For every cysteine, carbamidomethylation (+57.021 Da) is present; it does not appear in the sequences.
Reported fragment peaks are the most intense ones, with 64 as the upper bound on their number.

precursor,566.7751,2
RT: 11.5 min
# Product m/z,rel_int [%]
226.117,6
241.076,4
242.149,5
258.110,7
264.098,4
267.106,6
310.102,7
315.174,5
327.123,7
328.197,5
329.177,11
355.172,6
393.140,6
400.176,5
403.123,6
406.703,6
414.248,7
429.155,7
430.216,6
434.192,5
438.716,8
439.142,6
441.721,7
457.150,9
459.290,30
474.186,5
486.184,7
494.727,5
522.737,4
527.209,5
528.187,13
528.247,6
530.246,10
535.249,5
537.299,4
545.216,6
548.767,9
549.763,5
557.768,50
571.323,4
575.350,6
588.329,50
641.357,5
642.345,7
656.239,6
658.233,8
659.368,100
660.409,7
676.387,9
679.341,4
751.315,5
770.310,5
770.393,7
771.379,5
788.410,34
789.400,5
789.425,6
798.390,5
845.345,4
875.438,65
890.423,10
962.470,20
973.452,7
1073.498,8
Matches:
1) (+42.01)-QSSEAEIQAK | strong, 90%
Elemental formula: C46H77N13O20; Monoisotopic mass: 1131.5408 Da; Explained intensity: 65%; Backbone bonds with an ion: 6 of 9; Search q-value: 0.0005; Source protein: Plectin (PLEC, Q15149); Protein positions: 1564-1573; Observed mass: 1131.536 Da
Peak identities:
b2-NH3: 241.08
internal IQ: 242.15
b2: 258.11
b3-H2O: 327.12
y3-H2O: 328.20
y3-NH3: 329.18
b4-NH3: 457.15
y4: 459.29
b4: 474.19
b5-H2O: 527.21
b5-NH3: 528.19
b5: 545.22
prec-H2O^2: 557.77
y5: 588.33
y6-H2O: 641.36
y6-NH3: 642.35
b6-H2O: 656.24
y6: 659.37
b7-NH3: 770.31
y7-H2O: 770.39
y7-NH3: 771.38
y7: 788.41
y8: 875.44
y9: 962.47

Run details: Organism: Homo sapiens. The digesting enzyme was trypsin. The instrument used was Bruker Daltonics timsTOF series.